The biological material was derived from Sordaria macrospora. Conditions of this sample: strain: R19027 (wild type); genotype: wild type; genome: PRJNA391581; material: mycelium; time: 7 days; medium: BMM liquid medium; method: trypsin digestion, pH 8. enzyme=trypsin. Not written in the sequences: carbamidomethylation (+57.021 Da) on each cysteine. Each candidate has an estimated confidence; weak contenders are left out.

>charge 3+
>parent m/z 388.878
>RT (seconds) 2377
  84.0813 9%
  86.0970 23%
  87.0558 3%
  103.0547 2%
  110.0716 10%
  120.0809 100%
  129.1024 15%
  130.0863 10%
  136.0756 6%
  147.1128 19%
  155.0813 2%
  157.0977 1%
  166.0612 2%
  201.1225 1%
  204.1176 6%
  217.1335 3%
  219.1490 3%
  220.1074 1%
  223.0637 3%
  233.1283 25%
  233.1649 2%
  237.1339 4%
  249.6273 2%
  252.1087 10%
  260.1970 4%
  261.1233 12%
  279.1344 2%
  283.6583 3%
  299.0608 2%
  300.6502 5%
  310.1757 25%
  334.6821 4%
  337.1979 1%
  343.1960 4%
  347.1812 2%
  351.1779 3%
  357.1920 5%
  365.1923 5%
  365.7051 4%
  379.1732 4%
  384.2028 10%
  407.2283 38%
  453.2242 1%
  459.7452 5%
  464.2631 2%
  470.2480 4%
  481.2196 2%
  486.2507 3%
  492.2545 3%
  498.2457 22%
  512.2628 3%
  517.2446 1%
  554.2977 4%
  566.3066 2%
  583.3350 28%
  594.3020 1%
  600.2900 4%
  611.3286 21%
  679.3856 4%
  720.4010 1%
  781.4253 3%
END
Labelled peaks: 147.1128 (y1) | 310.1757 (y2) | 407.2283 (y3) | 204.1176 (y3^2+) | 554.2977 (y4) | 781.4253 (y6) | 459.7452 (y7^2+) | 384.2028 (b3) | 498.2457 (b4) | 249.6273 (b4^2+) | 611.3286 (b5) | 129.1024 (y1-18) | 130.0863 (y1-17) | 481.2196 (b4-17) | 594.3020 (b5-17) | 219.1490 (a2) | 470.2480 (a4) | 583.3350 (a5) | 233.1283 (int PY-28) | 237.1339 (int VH) | 252.1087 (int HN) | 261.1233 (int PY) | 351.1779 (int VHN) | 365.1923 (int HNL) | 464.2631 (int VHNL) | 512.2628 (int HNLF) | 84.0813 (Imm-K-17) | 86.0970 (Imm-L/I) | 87.0558 (Imm-N) | 110.0716 (Imm-H) | 120.0809 (Imm-F) | 136.0756 (Imm-Y)
Match: FVHNLFPYK, 99%
Chemical formula: C59H81N13O12 | Monoisotopic mass: 1163.6128 Da | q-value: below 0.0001 | Organism: Sordaria macrospora | Residues the ladder does not order: F1-V2